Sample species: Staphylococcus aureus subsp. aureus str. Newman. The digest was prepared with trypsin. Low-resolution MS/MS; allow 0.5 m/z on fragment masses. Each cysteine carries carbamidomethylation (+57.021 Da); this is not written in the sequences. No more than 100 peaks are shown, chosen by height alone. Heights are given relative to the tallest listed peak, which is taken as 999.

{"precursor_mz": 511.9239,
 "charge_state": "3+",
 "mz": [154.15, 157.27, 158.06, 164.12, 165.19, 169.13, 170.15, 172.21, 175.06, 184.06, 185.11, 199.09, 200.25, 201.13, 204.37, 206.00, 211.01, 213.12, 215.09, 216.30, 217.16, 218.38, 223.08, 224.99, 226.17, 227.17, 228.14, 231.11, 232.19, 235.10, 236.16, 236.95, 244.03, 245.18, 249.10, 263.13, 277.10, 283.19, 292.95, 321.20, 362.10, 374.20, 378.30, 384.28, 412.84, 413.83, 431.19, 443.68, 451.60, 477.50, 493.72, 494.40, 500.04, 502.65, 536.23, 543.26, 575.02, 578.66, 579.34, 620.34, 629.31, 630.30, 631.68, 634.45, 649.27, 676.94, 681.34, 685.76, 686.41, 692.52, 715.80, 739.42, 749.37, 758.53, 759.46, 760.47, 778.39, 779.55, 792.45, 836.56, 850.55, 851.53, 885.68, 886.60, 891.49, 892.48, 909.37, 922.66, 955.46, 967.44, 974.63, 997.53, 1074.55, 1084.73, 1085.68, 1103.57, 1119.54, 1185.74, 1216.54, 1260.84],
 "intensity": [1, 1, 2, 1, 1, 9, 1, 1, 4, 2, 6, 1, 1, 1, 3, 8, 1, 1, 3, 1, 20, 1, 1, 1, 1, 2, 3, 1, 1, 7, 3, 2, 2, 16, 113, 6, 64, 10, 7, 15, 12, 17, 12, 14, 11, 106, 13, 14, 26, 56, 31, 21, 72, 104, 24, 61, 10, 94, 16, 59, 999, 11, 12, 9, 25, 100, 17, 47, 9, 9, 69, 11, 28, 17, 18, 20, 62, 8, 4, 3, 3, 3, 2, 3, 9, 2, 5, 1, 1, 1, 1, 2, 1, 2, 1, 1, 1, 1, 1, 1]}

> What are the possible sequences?
1. YLTAAQHGFFNEK[+8.0142] (0.99)

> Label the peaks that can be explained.
749.37 = y6, 543.26 = y9++, 578.66 = y10++, 629.31 = y11++, 685.76 = y12++, 277.10 = b2, 676.94 = y12-H2O++, 249.10 = a2

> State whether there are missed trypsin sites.
There are none.